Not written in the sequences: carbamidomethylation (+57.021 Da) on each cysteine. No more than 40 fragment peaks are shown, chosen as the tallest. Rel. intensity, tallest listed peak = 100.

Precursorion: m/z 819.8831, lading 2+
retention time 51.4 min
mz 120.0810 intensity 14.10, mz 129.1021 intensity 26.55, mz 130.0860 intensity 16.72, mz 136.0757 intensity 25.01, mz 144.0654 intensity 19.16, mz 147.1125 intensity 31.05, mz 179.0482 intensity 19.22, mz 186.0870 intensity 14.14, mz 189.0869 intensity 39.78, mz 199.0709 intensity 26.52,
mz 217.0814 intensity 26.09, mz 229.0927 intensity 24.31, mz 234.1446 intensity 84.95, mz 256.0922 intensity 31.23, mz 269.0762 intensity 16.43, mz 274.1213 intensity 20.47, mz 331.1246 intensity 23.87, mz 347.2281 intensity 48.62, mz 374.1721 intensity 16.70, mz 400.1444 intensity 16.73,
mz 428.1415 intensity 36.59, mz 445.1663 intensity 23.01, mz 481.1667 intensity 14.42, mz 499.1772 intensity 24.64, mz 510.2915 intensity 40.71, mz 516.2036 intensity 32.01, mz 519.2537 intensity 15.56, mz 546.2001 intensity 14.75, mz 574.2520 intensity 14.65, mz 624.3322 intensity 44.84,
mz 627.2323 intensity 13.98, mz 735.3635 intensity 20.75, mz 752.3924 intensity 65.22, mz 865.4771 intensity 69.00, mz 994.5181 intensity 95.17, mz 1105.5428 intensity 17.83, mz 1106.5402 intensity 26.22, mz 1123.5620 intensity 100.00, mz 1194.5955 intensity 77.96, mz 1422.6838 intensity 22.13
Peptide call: DTGGNAEELQNYLSK
Certainty: very strong, 99%
Backbone bonds with an ion: 12 of 14
Measured neutral mass: 1637.752 Da
Peak labels:
mz 120.0810 intensity 14.10 "unknown", mz 129.1021 intensity 26.55 "y1-H2O", mz 130.0860 intensity 16.72 "y1-NH3", mz 136.0757 intensity 25.01 "immonium Y", mz 144.0654 intensity 19.16 "unknown", mz 147.1125 intensity 31.05 "y1", mz 179.0482 intensity 19.22 "unknown", mz 186.0870 intensity 14.14 "internal NA", mz 189.0869 intensity 39.78 "a2", mz 199.0709 intensity 26.52 "b2-H2O",
mz 217.0814 intensity 26.09 "b2", mz 229.0927 intensity 24.31 "internal GGN", mz 234.1446 intensity 84.95 "y2", mz 256.0922 intensity 31.23 "b3-H2O", mz 269.0762 intensity 16.43 "unknown", mz 274.1213 intensity 20.47 "unknown", mz 331.1246 intensity 23.87 "b4", mz 347.2281 intensity 48.62 "y3", mz 374.1721 intensity 16.70 "unknown", mz 400.1444 intensity 16.73 "unknown",
mz 428.1415 intensity 36.59 "b5-NH3", mz 445.1663 intensity 23.01 "b5", mz 481.1667 intensity 14.42 "unknown", mz 499.1772 intensity 24.64 "b6-NH3", mz 510.2915 intensity 40.71 "y4", mz 516.2036 intensity 32.01 "b6", mz 519.2537 intensity 15.56 "internal LQNY", mz 546.2001 intensity 14.75 "unknown", mz 574.2520 intensity 14.65 "unknown", mz 624.3322 intensity 44.84 "y5",
mz 627.2323 intensity 13.98 "b7-H2O", mz 735.3635 intensity 20.75 "y6-NH3", mz 752.3924 intensity 65.22 "y6", mz 865.4771 intensity 69.00 "y7", mz 994.5181 intensity 95.17 "y8", mz 1105.5428 intensity 17.83 "y9-H2O", mz 1106.5402 intensity 26.22 "y9-NH3", mz 1123.5620 intensity 100.00 "y9", mz 1194.5955 intensity 77.96 "y10", mz 1422.6838 intensity 22.13 "y13"

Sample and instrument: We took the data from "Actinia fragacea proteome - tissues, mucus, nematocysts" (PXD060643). The sample under study is from Actinia fragacea. The sample: material: nematocysts; extract: SDT buffer protein extract, trypsin digest. Peptides were generated by digestion with trypsin. Acquisition was done on Q Exactive HF.